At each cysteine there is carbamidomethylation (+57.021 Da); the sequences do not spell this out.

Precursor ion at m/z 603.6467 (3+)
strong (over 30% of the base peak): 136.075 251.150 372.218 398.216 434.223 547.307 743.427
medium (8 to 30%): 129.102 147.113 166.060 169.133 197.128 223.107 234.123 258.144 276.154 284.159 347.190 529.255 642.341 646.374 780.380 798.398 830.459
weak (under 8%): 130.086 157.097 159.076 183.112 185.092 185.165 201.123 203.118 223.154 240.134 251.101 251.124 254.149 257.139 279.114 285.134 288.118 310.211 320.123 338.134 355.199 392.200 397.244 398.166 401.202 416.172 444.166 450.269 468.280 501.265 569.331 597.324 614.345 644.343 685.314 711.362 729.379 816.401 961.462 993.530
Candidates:
#1 IHFMLSSYSPVISAEK | 0.99
Modified residues: none; Elemental formula: C83H129N19O24S; Precursor error: +0.2 ppm; Explained intensity: 90%; Backbone bonds with an ion: 14 of 15; Observed mass: 1807.918 Da
Peak annotations:
136.075	Imm-Y
743.427	y7
547.307	y5
434.223	y4
398.216	b3
251.150	b2
372.218	y7(2+)
169.133	internal PV-CO
529.255	b4
642.341	b5
197.128	internal PV
830.459	y8
646.374	y6
798.398	b7-H2O
347.190	y3
223.107	internal SY-CO
258.144	y2-H2O
284.159	internal SPV
147.113	y1
129.102	y1-H2O
276.154	y2
279.114	internal FM
397.244	internal SPVI
711.362	b6-H2O
816.401	b7
597.324	internal PVISAE
130.086	y1-NH3
285.134	internal HF
729.379	b6
961.462	b8-H2O
185.092	internal SP
310.211	internal PVI
251.101	internal SY
401.202	internal ISAE
223.154	a2
501.265	a4
201.123	internal LS
157.097	internal SP-CO
614.345	a5
993.530	y9
320.123	internal SSY-H2O
468.280	internal PVISA
288.118	internal SAE
183.112	internal LS-H2O
257.139	internal HF-CO
338.134	internal SSY
392.200	internal FML
159.076	internal SA
416.172	internal HFM

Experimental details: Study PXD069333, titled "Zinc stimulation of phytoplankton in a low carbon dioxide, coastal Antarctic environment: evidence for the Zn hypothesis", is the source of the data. Recorded for this sample: organism: marine phytoplankton community (marine metagenome); material: seawater particulate biomass on GFF filter; setting: coastal Antarctic surface ocean, shipboard incubation; treatment: iron. Digestion protease: trypsin. Acquisition was done on Orbitrap Fusion.